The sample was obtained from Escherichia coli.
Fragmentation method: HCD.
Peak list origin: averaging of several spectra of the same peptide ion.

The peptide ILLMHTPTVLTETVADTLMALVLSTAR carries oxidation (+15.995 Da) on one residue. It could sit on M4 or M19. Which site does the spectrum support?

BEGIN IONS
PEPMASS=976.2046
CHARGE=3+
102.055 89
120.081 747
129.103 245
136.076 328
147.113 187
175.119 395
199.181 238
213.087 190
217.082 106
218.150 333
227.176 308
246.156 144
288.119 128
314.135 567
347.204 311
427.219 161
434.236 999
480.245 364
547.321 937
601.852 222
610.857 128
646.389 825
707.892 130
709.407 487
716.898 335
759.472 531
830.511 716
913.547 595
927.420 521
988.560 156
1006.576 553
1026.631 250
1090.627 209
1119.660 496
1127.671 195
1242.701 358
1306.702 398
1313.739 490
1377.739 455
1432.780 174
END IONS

The signal assigned to b(6) at 709.407, b(9) at 1006.576 and b(10) at 1119.660 is compatible with M19 and not with M4. Site assignment: M19 (ILLMHTPTVLTETVADTLM[+15.9949]ALVLSTAR).

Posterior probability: 0.99
Fragment annotation: 102.055 (E immonium), 175.119 (y(1)), 199.181 (a(2)), 217.082 (internal DT), 227.176 (b(2)), 246.156 (y(2)), 288.119 (internal ADT), 347.204 (y(3)), 434.236 (y(4)), 547.321 (y(5)), 601.852 (b(11)-H2O^2+), 610.857 (b(11)^2+), 646.389 (y(6)), 709.407 (b(6)), 716.898 (b(13)-H2O^2+), 759.472 (y(7)), 830.511 (y(8)), 913.547 (y(9)-CH4SO), 988.560 (b(9)-H2O), 1006.576 (b(9)), 1026.631 (y(10)-CH4SO), 1090.627 (y(10)), 1119.660 (b(10)), 1127.671 (y(11)-CH4SO), 1242.701 (y(12)-CH4SO), 1306.702 (y(12)), 1313.739 (y(13)-CH4SO), 1377.739 (y(13)), 1432.780 (b(13)-H2O)